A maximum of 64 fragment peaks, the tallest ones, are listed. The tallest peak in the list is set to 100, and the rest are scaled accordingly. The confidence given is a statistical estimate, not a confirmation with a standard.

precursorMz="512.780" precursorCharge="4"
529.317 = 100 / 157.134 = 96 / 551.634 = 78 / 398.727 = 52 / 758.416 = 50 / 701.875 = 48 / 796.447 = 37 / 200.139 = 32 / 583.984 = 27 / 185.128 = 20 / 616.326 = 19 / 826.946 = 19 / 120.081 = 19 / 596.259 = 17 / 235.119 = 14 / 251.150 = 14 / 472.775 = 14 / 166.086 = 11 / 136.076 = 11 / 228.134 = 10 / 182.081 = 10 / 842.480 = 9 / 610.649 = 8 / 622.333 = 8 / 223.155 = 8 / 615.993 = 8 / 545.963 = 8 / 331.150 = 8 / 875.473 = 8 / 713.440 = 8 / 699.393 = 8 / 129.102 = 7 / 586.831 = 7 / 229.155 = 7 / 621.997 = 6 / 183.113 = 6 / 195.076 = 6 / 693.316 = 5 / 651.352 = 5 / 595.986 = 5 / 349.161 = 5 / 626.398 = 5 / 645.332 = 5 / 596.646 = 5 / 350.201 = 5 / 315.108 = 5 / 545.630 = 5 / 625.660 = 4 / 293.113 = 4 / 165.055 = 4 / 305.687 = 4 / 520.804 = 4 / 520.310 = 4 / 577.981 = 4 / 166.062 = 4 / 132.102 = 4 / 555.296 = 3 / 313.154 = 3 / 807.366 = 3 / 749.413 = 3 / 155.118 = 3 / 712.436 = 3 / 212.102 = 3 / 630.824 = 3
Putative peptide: AINPHLTEDQRFPQLRL - 99%
Modified residues: none
Calculated monoisotopic mass: 2047.0963 Da
Taxon: Homo sapiens
Stretches of unproven order: A1-I2, Q10-F12, P13-R16
Fragment assignments: imm F 120.08, y1 132.10, a2 157.13, b2 185.13, internal IN-CO 200.14, internal NP 212.10, internal HL-CO 223.16, internal IN 228.13, internal PH 235.12, internal HL 251.15, internal NPH 349.16, y8-NH3++ 520.80, y8++ 529.32, y13+++ 551.63, y14+++ 583.98, y9++ 586.83, y15+++ 622.00, y15+++ 13C 622.33, y5 626.40, y10++ 651.35, internal PHLTED 693.32, y11++ 701.88, y12-H2O++ 749.41, y12++ 758.42, y13++ 826.95, y14++ 875.47

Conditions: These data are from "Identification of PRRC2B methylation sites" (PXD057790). Organism(s): Homo sapiens. Experimental condition: strain: HEK 293T; extract: chymotrypsin digest. Digestion protease: chymotrypsin. Peptides were fragmented with HCD and the spectra were recorded on Q Exactive.